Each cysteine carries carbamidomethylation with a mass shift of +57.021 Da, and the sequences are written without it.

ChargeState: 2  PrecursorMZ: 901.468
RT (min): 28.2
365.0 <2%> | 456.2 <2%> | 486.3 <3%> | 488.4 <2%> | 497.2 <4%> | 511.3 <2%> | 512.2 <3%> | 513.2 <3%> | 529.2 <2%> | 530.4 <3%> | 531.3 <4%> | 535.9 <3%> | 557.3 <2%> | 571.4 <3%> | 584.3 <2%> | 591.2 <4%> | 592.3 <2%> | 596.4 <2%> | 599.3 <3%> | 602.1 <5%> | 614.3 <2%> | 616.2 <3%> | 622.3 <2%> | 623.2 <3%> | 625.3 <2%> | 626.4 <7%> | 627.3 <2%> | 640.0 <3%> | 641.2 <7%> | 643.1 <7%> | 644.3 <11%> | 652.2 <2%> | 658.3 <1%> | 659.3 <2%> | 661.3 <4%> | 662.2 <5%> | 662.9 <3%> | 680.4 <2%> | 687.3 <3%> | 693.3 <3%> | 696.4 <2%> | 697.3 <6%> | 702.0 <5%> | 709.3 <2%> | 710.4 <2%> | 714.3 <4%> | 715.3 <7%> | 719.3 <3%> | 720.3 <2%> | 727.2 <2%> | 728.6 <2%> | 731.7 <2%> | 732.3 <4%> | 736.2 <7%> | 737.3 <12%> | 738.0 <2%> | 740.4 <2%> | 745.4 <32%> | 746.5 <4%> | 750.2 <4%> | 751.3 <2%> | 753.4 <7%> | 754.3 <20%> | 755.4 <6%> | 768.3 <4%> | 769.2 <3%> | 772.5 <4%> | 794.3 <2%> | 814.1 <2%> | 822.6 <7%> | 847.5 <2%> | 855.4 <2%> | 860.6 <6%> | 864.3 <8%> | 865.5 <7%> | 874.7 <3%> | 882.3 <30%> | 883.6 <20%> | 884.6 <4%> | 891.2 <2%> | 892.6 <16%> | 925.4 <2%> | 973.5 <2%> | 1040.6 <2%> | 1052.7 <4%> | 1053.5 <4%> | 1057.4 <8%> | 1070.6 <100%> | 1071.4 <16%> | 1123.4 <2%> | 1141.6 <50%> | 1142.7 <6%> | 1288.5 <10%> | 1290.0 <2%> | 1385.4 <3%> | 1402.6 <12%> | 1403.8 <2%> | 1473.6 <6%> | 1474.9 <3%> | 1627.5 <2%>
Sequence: SAGIANFAPLDEQNAKR
Match confidence: 99%
Other possibilities: n/a
Modifications: none
Calculated mass: 1800.9119 Da
Share of listed intensity explained: 53%
Bond coverage: 8 of 16
Protein match: Adherence protein, chitin-binding domain (lp_1697, F9UP60)
Species: Lactiplantibacillus plantarum
Neutral mass: 1800.921 Da
Stretches of unproven order: S1-I4, L10-D11, Q13-R17
Labelled peaks: 1070.6 y9+, 1141.6 y10+, 745.4 y6+, 892.6 precursor-H2O++, 1071.4 y9+ M+1, 737.3 y13++, 1402.6 y12+, 644.3 b7-NH3+, 1288.5 y11+, 1057.4 b11+, 715.3 b8-NH3+, 643.1 b7-H2O+, 1142.7 y10+ M+1, 1473.6 y13+, 732.3 b8+, 714.3 b8-H2O+, 746.5 y6+ M+1, 661.3 b7+, 497.2 b6-NH3+, 616.2 y5+, 486.3 a6+, 599.3 y5-NH3+, 727.2 y6-H2O+, 1123.4 y10-H2O+, 973.5 y8+

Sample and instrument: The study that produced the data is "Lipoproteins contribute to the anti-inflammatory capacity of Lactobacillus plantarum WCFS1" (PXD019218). Species of origin: Lactiplantibacillus plantarum WCFS1. Culture supernatant proteins TCA-precipitated, SDS-PAGE, five gel slices per sample, in-gel trypsin digestion, C18 cleanup, nanoLC (EASY-nLC) on LTQ Orbitrap XL, label-free quantitation. Sample conditions: strain: WCFS1; material: culture supernatant proteins; medium: chemically defined medium; extract: TCA precipitation, SDS-PAGE gel slices; genotype: lgt deletion mutant; fraction: gel slice 5. The proteins had been digested by trypsin. Fragmentation | CID. Fragment masses are of low resolution, good to about 0.5 m/z.